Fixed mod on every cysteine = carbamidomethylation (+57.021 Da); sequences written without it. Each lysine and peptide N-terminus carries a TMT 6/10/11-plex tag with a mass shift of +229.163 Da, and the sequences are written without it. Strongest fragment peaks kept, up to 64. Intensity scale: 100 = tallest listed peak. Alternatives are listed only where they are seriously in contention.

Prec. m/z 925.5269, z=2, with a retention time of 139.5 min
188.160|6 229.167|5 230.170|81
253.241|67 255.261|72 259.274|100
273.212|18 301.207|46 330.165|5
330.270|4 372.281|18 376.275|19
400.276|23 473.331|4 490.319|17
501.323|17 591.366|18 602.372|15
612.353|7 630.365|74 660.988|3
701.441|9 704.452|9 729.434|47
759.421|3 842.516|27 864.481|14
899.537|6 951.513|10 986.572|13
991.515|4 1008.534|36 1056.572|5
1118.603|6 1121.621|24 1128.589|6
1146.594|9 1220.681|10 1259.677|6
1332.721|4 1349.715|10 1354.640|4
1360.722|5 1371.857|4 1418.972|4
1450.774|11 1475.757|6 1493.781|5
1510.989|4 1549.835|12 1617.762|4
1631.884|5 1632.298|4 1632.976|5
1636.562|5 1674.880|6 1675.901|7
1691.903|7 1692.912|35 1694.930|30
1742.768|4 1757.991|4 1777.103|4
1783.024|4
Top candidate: AVTEVLGSCLTNK
How sure: 0.99
Alternatives: none
Modifications: only the fixed ones; Monoisotopic mass: 1849.0385 Da; Organism: Mytilus galloprovincialis; Measured neutral mass: 1849.039 Da
Ion assignments: intact tag = 230.170, a1 = 273.212, b1 = 301.207, int VTE = 330.165, a2 = 372.281, y1 = 376.275, b2 = 400.276, a3 = 473.331, y2 = 490.319, b3 = 501.323, y3 = 591.366, a4 = 602.372, b4-H2O = 612.353, b4 = 630.365, a5 = 701.441, y4 = 704.452, b5 = 729.434, b6 = 842.516, y5 = 864.481, b7 = 899.537, y6 = 951.513, b8 = 986.572, y7-NH3 = 991.515, y7 = 1008.534, a9 = 1118.603, y8 = 1121.621, b9-H2O = 1128.589, b9 = 1146.594, y9 = 1220.681, b10 = 1259.677, b11 = 1360.722, y11 = 1450.774, y12 = 1549.835

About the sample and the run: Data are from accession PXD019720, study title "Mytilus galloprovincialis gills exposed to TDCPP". Organism: Mytilus galloprovincialis. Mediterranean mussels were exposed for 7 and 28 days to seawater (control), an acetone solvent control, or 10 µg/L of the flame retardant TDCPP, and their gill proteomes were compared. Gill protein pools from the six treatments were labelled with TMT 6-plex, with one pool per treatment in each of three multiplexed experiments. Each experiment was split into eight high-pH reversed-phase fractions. Experimental condition: run type: fraction series; material: gills; mixed conditions: control, solvent control (acetone) and TDCPP 10 µg/L at 7 and 28 days; extract: high pH reversed-phase peptide fraction; fraction: fraction 6. Digestion of the proteins employed trypsin. Instrument: LTQ Orbitrap Elite.